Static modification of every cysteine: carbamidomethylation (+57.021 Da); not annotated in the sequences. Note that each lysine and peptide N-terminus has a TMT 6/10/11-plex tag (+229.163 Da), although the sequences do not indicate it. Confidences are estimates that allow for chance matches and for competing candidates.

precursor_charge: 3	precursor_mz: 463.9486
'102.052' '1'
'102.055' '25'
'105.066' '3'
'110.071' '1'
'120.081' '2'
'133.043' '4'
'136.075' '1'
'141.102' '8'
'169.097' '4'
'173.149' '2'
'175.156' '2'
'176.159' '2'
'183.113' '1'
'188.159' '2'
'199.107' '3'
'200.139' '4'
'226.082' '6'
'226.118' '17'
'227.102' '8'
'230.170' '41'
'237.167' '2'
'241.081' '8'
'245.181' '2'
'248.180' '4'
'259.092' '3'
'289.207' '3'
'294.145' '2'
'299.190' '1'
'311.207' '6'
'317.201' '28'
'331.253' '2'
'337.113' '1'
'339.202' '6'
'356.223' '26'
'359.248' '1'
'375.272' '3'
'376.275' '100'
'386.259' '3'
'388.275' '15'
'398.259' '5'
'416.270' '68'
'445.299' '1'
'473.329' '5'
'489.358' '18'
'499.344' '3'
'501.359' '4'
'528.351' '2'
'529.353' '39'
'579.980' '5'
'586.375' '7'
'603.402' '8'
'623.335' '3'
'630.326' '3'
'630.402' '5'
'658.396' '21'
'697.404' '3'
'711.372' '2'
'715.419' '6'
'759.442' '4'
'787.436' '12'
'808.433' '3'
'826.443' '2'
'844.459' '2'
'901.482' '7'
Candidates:
* SVIEENIK | 99%
Share of listed intensity explained: 73%; Bonds covered: 7 of 7; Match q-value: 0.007; Observed mass: 1388.824 Da
Explained peaks:
ion	m/z
imm(E)	102.055
whole tag	230.170
internal EE-H2O	241.081
y2 2+	245.181
internal EE	259.092
a1	289.207
b1	317.201
y1-NH3	359.248
y1	376.275
a2	388.275
b2-H2O	398.259
b2	416.270
y2	489.358
a3	501.359
b3	529.353
y3-NH3	586.375
y3	603.402
a4	630.402
b4	658.396
y4-NH3	715.419
a5	759.442
b5	787.436
y5-NH3	844.459
b6	901.482

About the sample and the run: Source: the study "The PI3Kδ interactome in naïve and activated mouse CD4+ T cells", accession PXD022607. Organism(s): Mus musculus. Sample conditions: material: CD4+ T cell blasts; extract: streptavidin affinity purification; mixed: p110δ-AviTag vs control pull-down, unstimulated vs TCR-stimulated. Cleavage enzyme: trypsin. Mass spectrometer Q Exactive Plus, fragmentation HCD.